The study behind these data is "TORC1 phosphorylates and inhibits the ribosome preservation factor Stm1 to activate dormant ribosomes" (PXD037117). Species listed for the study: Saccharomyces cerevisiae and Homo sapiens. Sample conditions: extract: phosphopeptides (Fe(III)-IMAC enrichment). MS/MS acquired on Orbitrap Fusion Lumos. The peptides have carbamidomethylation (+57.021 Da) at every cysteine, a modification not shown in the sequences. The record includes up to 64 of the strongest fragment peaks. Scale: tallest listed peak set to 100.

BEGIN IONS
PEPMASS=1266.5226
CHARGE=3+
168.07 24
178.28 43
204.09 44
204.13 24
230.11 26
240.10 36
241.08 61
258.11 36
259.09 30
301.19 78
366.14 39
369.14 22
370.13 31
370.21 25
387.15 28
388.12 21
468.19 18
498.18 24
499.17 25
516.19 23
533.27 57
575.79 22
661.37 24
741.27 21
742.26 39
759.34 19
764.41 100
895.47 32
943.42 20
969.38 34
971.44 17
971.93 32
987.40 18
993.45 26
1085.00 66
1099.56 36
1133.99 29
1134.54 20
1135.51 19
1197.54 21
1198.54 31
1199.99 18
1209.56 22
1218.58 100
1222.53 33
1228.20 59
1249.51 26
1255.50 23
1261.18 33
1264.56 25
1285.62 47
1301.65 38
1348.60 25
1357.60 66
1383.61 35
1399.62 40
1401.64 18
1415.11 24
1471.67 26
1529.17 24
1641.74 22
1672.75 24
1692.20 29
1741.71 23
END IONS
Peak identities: -
Leading candidate: none found